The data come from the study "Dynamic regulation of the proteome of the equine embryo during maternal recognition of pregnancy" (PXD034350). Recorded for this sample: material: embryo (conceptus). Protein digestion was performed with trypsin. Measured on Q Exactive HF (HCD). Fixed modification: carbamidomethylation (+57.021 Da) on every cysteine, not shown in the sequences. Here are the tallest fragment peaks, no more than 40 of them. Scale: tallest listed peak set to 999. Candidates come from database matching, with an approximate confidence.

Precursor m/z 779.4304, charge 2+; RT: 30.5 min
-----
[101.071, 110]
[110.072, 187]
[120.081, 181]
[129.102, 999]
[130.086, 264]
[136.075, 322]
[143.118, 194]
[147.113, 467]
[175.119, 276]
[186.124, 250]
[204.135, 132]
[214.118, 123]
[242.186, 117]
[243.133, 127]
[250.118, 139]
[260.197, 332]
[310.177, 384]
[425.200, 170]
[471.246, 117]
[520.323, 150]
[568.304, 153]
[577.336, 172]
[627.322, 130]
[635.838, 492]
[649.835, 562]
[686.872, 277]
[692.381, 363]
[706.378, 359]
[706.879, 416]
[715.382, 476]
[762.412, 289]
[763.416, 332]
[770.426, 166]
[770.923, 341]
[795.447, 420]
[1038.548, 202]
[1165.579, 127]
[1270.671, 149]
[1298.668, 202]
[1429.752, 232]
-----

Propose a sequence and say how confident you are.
{"KGPQIRDWGPYLK": "99%"}

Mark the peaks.
101.07 = Imm-Q; 129.10 = y1-H2O; 130.09 = y1-NH3; 136.08 = Imm-Y; 147.11 = y1; 186.12 = b2; 242.19 = y2-H2O; 260.20 = y2; 568.30 = b10^2+; 577.34 = y5; 649.84 = b11^2+; 686.87 = y11^2+; 706.38 = b12^2+; 706.88 = b12^2+ 13C; 715.38 = y12^2+; 763.42 = y6; 770.43 = precursor-H2O^2+; 770.92 = precursor-NH3^2+; 795.45 = b7; 1038.55 = b9; 1270.67 = a11; 1298.67 = b11; 1429.75 = y12

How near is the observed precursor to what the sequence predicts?
-0.1 ppm, based on a calculated m/z of 779.4304.